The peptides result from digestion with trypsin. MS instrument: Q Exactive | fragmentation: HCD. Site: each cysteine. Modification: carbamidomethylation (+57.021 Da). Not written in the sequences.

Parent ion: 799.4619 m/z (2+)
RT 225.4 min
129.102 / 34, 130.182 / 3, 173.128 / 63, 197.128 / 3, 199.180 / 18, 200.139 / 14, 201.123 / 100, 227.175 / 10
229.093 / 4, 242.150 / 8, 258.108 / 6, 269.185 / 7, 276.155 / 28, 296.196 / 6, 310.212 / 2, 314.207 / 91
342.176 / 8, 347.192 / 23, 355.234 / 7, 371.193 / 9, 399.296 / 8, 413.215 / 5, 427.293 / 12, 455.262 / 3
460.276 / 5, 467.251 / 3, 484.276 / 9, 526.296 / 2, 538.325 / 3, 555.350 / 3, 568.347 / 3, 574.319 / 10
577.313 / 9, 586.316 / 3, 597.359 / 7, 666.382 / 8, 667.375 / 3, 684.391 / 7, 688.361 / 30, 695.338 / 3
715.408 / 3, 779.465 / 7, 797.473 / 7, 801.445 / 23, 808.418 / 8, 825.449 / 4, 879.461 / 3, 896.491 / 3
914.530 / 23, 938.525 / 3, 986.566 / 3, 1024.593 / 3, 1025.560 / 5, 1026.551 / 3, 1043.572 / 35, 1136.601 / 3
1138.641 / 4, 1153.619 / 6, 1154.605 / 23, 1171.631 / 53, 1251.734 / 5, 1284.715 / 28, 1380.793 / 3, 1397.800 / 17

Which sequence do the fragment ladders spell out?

The uncharged mass of the precursor at m/z 799.4619 (2+) is 1596.909 Da.

y ladder from the C-terminus, baseline water + proton = 19.018:
y2 276.155: +257.137 = a gap that may be E + K, or R + T (this step gives no order)
y3 347.192: +71.037 = A
y4 460.276: +113.084 = L/I
y5 574.319: +114.043 = N
y6 688.361: +114.042 = N
y7 801.445: +113.084 = L/I
y8 914.530: +113.085 = L/I
y9 1043.572: +129.042 = E
y10 1171.631: +128.059 = Q
y11 1284.715: +113.084 = L/I
y12 1397.800: +113.085 = L/I
The gap from the last y ion to the whole peptide (MH+) is 200.12, which corresponds to a gap that may be L/I + S, or T + V (this step gives no order)

The b series is read from the N-terminus and starts from a proton (1.007):
b2 201.123: +200.116 = a gap that may be L/I + S, or T + V (this step gives no order)
b3 314.207: +113.084 = L/I
b4 427.293: +113.086 = L/I
b5 555.350: +128.057 = Q
b6 684.391: +129.041 = E
b7 797.473: +113.082 = L/I
b 1138.641: +341.168 = a gap, left open
b 1251.734: +113.093 = L/I
MH+ minus water minus the last b ion: 328.17 = a gap, left open

From these steps alone: [200.116 Da]LLQELLNNLA[257.137 Da]. L is written for L/I.

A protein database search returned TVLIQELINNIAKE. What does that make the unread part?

The gap of 200.116 is TV, calculated 200.116.
The gap of 257.137 is KE, calculated 257.138.
The peptide's calculated mass is 1596.909 Da.

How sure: 0.99
Ions assigned: a2 (173.128), int. LI-CO (199.180), int. AK (200.139), b2 (201.123), int. LI (227.175), int. NN (229.093), int. IQ (242.150), int. QE (258.108), y2 (276.155), b3-H2O (296.196), b3 (314.207), int. INN (342.176), y3 (347.192), int. LIQ (355.234), int. IQE (371.193), a4 (399.296), int. NNIA (413.215), b4 (427.293), int. LINN (455.262), y4 (460.276), int. LIQE (484.276), b5-NH3 (538.325), b5 (555.350), y5 (574.319), y10-H2O++ (577.313), y10++ (586.316), b6-H2O (666.382), b6 (684.391), y6 (688.361), b7-H2O (779.465), b7 (797.473), y7 (801.445), y8 (914.530), y9-H2O (1025.560), y9-NH3 (1026.551), y9 (1043.572), b10 (1138.641), y10-H2O (1153.619), y10-NH3 (1154.605), y10 (1171.631), b11 (1251.734), y11 (1284.715), y12 (1397.800)